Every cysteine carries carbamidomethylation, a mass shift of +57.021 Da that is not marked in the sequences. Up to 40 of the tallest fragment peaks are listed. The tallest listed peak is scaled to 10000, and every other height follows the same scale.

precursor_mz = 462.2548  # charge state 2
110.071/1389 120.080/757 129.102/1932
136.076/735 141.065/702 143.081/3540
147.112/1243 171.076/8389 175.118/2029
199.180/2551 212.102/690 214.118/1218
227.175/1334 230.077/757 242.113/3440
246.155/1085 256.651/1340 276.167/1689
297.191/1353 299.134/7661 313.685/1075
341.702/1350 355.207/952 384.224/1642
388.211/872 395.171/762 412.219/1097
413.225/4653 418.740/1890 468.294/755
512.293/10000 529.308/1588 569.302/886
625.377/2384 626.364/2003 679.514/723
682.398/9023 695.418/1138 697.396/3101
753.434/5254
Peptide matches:
#1 (+26)-SGAGIVHTR (75%)
#2 other (25%)
Observed mass: 922.495 Da
Ions assigned: 175.118 -> y1; 276.167 -> y2; 413.225 -> y3; 512.293 -> y4; 256.651 -> y4^2+; 625.377 -> y5; 682.398 -> y6; 341.702 -> y6^2+; 753.434 -> y7; 171.076 -> b2; 242.113 -> b3; 299.134 -> b4; 412.219 -> b5; 143.081 -> a2; 214.118 -> a3; 384.224 -> a5; 110.071 -> immonium H

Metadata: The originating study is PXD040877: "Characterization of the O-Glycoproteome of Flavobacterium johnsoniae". The analysed material came from Flavobacterium johnsoniae UW101. Peptides were generated by digestion with trypsin. Instrument | Orbitrap Fusion Lumos.